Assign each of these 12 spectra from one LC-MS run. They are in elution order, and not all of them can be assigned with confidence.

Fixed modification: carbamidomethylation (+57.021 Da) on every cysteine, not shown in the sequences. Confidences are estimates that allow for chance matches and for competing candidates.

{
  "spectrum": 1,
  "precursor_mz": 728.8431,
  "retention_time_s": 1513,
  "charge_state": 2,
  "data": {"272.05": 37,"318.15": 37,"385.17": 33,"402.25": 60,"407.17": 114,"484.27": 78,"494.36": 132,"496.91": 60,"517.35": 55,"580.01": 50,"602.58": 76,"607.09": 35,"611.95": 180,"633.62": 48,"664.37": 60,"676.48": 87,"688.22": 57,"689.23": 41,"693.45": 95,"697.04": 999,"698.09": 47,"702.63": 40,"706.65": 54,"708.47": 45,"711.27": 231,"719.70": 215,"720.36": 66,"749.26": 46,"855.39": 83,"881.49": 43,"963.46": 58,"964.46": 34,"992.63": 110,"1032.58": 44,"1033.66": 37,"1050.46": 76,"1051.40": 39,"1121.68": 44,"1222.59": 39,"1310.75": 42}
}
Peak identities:
* 407.17 = y3 +PYK
* 494.36 = y4 +S
* 708.47 = y6 +TI
* 855.39 = y7 +M[Oxidation]
* 992.63 = y8 +H
* 496.91 = y8 2+
* 1121.68 = y9 +E
* 1222.59 = y10 +T
* 611.95 = y10 2+
* 693.45 = y11 2+ +Y
* 749.26 = b6
* 963.46 = b8 +TI
* 1050.46 = b9 +S
* 1310.75 = b11 +PY
* 318.15 = b3-H2O
* 1032.58 = b9-H2O
* 719.70 = parent-H2O 2+
* 964.46 = b8 13C
* 1051.40 = b9 13C
First choice: AYTEHM[Oxidation]TISPYK
Reliability: 0.99
Modified residues: oxidation on M6
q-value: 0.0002

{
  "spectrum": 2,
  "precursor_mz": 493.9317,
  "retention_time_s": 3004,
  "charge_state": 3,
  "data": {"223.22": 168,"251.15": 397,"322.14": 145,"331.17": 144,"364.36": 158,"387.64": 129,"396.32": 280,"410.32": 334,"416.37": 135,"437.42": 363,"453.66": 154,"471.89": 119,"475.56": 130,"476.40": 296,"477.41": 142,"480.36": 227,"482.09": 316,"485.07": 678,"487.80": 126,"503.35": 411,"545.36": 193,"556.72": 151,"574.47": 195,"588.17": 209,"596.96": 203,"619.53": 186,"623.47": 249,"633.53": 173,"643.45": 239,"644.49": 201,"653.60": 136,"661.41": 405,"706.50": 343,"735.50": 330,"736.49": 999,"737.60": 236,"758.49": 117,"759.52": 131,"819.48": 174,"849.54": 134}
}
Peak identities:
* 416.37 = y3 +QIR
* 503.35 = y4 +S
* 574.47 = y5 +A
* 661.41 = y6 +S
* 331.17 = y6 2+
* 387.64 = y7 2+ +I
* 706.50 = b6
* 819.48 = b7 +I
* 410.32 = b7 2+
* 453.66 = b8 2+ +S
* 596.96 = b11 2+ +ASQ
* 653.60 = b12 2+ +I
* 643.45 = y6-H2O
* 480.36 = b9-H2O 2+
First choice: GEKDIYISASQIR
Reliability: 0.99
Modified residues: none
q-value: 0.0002

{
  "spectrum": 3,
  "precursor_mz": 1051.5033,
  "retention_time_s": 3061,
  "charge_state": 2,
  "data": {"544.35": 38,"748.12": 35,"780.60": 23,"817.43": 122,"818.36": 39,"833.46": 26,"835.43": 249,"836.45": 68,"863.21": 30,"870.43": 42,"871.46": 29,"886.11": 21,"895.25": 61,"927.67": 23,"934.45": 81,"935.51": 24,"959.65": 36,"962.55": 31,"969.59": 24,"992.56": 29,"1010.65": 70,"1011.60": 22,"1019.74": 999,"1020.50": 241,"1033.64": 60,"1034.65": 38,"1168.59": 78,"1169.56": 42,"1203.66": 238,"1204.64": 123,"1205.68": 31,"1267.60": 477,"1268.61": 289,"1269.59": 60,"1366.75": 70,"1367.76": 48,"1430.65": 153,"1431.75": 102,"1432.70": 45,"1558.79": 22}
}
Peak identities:
* 833.46 = y7
* 934.45 = y8 +T
* 1267.60 = y11 +PHV
* 1430.65 = y12 +Y
* 1558.79 = y13 +K
* 959.65 = y16 2+ +ETE
* 544.35 = b5
* 835.43 = b7 +KY
* 1168.59 = b10 +PHV
* 1432.70 = b12 +TY
* 817.43 = b7-H2O
* 836.45 = b7 13C
* 935.51 = y8 13C
* 1169.56 = b10 13C
* 1268.61 = y11 13C
* 1431.75 = y12 13C
First choice: IAETEKYPHVTYFM[Oxidation]SGGR
Reliability: 0.99
Modified residues: oxidation on M14
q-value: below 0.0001

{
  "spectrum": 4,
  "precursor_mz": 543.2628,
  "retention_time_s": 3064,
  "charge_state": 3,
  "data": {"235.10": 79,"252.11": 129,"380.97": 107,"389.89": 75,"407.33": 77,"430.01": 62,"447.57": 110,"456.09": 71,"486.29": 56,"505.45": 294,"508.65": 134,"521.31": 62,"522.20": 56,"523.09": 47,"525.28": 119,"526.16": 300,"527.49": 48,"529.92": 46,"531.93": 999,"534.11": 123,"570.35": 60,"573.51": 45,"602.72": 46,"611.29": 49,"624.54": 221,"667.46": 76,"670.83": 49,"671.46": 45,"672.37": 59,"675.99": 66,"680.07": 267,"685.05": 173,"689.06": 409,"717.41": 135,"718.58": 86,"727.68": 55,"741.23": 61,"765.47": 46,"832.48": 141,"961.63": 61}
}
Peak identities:
* 407.33 = y3 +FIK
* 570.35 = y4 +Y
* 717.41 = y5 +F
* 832.48 = y6 +D
* 961.63 = y7 +E
* 624.54 = y10 2+ +TGK
* 689.06 = y11 2+ +E
* 505.45 = y12 3+ +H
* 252.11 = b2 +NH
* 667.46 = b6
* 529.92 = b9 2+ +EDF
* 611.29 = b10 2+ +Y
* 685.05 = b11 2+ +F
* 680.07 = y11-H2O 2+
* 235.10 = b2-NH3
First choice: NHETGKEDFYFIK
Reliability: 0.99
Modified residues: none
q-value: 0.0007

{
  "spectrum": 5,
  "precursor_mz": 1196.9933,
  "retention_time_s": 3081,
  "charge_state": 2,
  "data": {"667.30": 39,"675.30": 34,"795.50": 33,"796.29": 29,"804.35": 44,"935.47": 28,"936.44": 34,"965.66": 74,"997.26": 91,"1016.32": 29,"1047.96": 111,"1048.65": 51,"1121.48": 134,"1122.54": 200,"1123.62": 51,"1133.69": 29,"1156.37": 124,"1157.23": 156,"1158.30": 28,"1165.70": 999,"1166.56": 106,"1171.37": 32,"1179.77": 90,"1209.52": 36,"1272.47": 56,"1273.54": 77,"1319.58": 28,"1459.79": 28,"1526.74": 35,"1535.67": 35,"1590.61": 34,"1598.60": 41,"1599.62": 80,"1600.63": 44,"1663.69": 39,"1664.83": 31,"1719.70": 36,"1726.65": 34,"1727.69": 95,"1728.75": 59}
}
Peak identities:
* 675.30 = y5
* 804.35 = y6 +E
* 935.47 = y7 +M
* 1121.48 = y8 +W
* 1598.60 = y12
* 1726.65 = y14 +GA
* 997.26 = y16 2+ +HE
* 667.30 = b6
* 1272.47 = b12
First choice: IGETHEGASQM[Oxidation]DWMEQEQDR
Reliability: 0.90
Modified residues: oxidation on M11
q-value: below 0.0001

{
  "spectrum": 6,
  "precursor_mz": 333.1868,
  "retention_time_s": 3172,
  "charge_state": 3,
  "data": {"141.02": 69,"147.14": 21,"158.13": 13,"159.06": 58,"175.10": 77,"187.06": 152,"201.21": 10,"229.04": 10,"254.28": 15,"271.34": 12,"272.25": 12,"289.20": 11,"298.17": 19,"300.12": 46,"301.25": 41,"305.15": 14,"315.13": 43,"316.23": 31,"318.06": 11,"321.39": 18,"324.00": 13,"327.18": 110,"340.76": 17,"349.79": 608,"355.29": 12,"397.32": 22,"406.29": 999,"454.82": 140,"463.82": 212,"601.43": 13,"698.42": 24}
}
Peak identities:
* 147.14 = y1 +K
* 698.42 = y6
* 349.79 = y6 2+
* 406.29 = y7 2+ +L
* 463.82 = y8 2+ +D
* 187.06 = b2 +AD
* 300.12 = b3 +L
* 397.32 = b4 +P
* 454.82 = y8-H2O 2+
* 159.06 = a2
* 327.18 = parent-H2O 3+
First choice: ADLPFVHAK
Reliability: 0.99
Modified residues: none
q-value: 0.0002

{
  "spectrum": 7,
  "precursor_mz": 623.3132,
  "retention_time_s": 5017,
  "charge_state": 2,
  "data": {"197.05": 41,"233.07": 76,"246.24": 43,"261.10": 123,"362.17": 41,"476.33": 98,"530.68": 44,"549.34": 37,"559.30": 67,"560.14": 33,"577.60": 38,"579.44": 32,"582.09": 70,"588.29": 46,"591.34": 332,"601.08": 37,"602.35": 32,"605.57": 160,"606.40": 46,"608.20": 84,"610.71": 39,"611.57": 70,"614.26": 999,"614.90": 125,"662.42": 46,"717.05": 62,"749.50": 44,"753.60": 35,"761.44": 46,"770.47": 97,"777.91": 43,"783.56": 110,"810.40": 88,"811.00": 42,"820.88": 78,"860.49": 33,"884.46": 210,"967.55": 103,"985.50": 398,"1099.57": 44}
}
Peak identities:
* 246.24 = y2 +VK
* 770.47 = y6
* 884.46 = y7 +N
* 985.50 = y8 +T
* 261.10 = b2 +M[Oxidation]L
* 362.17 = b3 +T
* 1099.57 = b9
* 967.55 = y8-H2O
* 233.07 = a2
* 476.33 = y4 or b4
* 614.26 = parent-H2O 2+
First choice: M[Oxidation]LTNFFTEVK
Reliability: 0.99
Modified residues: oxidation on M1
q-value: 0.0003

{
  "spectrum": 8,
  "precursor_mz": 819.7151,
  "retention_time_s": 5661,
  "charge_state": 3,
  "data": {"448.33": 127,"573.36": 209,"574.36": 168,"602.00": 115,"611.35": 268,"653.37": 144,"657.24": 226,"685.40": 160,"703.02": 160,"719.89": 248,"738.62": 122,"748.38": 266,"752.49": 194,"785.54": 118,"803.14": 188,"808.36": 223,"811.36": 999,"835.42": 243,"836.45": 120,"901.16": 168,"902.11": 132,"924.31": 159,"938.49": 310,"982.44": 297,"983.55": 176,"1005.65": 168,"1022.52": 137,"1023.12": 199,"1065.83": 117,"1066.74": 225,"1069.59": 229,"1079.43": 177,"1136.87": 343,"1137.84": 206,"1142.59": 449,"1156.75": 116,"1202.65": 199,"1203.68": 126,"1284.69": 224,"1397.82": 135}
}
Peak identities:
* 448.33 = y4
* 611.35 = y5 +Y
* 748.38 = y6 +H
* 835.42 = y7 +S
* 982.44 = y8 +F
* 573.36 = y9 2+ +Y
* 1202.65 = y10 +G
* 602.00 = y10 2+
* 703.02 = y12 2+ +MA
* 901.16 = y16 2+
* 1022.52 = y18 2+ +SR
* 1079.43 = y19 2+ +I
* 719.89 = y19 3+
* 1136.87 = y20 2+ +D
* 811.36 = b8
* 738.62 = b14 2+
* 924.31 = b17 2+ +FSH
* 1005.65 = b18 2+ +Y
* 803.14 = b15-H2O 2+
* 657.24 = b6 or b13 2+
* 836.45 = y7 13C
* 983.55 = y8 13C
* 1203.68 = y10 13C
First choice: NADISRPGLEMAGYFSHYASDR
Reliability: 0.99
Modified residues: none
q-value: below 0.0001

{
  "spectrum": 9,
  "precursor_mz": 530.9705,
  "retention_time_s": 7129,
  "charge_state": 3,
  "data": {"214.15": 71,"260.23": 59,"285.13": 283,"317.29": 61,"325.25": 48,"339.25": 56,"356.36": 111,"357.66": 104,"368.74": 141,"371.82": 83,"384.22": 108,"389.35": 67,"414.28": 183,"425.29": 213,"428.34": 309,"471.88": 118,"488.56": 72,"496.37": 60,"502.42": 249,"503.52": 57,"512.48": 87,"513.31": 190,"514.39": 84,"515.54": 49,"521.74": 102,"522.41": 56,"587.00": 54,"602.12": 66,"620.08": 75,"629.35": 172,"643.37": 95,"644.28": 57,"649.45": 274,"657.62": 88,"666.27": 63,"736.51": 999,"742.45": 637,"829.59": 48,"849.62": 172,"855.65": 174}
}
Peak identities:
* 260.23 = y2 +LK
* 389.35 = y3 +E
* 502.42 = y4 +L
* 649.45 = y5 +F
* 325.25 = y5 2+
* 736.51 = y6 +S
* 368.74 = y6 2+
* 849.62 = y7 +I
* 425.29 = y7 2+
* 629.35 = b5
* 742.45 = b6 +I
* 371.82 = b6 2+
* 855.65 = b7 +I
* 428.34 = b7 2+
* 471.88 = b8 2+ +S
* 657.62 = b11-H2O 2+
* 503.52 = y4 13C
First choice: LKEEEIISFLELK
Reliability: 0.99
Modified residues: none
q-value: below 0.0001

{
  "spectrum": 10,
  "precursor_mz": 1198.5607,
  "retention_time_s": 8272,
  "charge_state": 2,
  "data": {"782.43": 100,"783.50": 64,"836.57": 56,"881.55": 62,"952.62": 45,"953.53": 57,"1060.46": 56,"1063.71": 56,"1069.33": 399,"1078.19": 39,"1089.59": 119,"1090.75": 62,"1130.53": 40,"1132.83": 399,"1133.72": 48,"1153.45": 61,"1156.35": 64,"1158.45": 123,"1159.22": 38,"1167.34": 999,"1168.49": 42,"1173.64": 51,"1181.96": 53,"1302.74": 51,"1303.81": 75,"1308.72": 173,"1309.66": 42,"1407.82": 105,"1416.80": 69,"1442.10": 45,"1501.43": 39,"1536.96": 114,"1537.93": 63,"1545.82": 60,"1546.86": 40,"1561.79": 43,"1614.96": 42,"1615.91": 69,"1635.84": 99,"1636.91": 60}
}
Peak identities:
* 782.43 = y6
* 881.55 = y7 +V
* 952.62 = y8 +A
* 1089.59 = y9 +H
* 1302.74 = y11 +VN
* 1614.96 = b14
* 953.53 = a8
* 1416.80 = a12
* 783.50 = y6 13C
* 1090.75 = y9 13C
First choice: M[Oxidation]LPMFSEELVNHAVSYLEDR
Reliability: 0.50
Other contenders: MLPM[Oxidation]FSEELVNHAVSYLEDR - 0.40
The site of the modification is ambiguous.

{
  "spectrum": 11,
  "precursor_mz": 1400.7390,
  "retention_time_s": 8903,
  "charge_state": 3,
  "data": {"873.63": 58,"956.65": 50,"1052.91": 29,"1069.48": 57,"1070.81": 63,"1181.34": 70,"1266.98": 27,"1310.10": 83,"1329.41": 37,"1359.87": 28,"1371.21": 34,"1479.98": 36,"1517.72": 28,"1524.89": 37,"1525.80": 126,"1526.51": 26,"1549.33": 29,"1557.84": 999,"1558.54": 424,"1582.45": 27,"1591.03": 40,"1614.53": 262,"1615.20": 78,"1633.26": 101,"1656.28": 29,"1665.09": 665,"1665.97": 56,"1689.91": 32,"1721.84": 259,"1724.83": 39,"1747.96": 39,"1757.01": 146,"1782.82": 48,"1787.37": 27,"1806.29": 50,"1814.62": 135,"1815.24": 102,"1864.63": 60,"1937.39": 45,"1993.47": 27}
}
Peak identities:
* 1524.89 = y14
* 1181.34 = y22 2+
* 1782.82 = b17
* 1069.48 = b10-H2O
* 1721.84 = b34-NH3 2+
* 1310.10 = y25 2+ or b38 3+
First choice: AQQFVDALTLPLVSVSLGGVETILSHPATM[Oxidation]SHAALPEEVR
Reliability: 0.60

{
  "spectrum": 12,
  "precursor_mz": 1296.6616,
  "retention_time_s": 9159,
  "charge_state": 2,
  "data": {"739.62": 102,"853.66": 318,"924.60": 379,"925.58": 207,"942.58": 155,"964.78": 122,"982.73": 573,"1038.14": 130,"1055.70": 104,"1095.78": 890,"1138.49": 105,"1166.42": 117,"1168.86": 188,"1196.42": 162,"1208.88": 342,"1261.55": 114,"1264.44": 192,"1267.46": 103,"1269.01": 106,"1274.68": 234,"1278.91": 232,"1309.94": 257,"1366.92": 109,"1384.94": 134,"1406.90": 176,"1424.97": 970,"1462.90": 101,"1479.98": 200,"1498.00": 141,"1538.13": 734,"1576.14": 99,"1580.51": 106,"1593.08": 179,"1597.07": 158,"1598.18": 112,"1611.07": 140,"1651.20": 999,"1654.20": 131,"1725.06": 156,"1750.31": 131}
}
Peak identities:
* 739.62 = y6
* 853.66 = y7 +N
* 982.73 = y8 +E
* 1095.78 = y9 +I
* 1208.88 = y10 +I
* 1309.94 = y11 +T
* 1424.97 = y12 +D
* 1538.13 = y13 +L
* 1651.20 = y14 +L
* 1750.31 = y15 +V
* 942.58 = b9
* 1055.70 = b10 +L
* 1168.86 = b11 +L
* 1384.94 = b13 +DT
* 1498.00 = b14 +I
* 1611.07 = b15 +I
* 964.78 = y8-H2O
* 1406.90 = y12-H2O
* 924.60 = b9-H2O
* 1366.92 = b13-H2O
* 1479.98 = b14-H2O
* 1593.08 = b15-H2O
First choice: EIADNADNVLLDTIIENGFFIQK
Reliability: 0.90
Modified residues: none
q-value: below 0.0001

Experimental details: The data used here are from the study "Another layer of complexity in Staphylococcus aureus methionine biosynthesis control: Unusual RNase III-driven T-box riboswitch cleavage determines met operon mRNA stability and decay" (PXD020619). The biological material was derived from Staphylococcus aureus subsp. aureus str. Newman. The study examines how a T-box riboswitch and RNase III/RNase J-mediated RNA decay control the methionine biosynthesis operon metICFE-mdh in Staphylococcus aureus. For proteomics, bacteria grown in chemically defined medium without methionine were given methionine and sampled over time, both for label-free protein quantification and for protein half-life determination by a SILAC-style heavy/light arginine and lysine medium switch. Recorded for this sample: strain: Newman; material: cells; medium: chemically defined medium without methionine; treatment: methionine addition after methionine deprivation; dose: 10 mM methionine; time: 60 min after methionine addition; method: Orbitrap Elite, label-free. The digesting enzyme was trypsin. The spectra were recorded with CID fragmentation. Fragment tolerance: 0.5 m/z.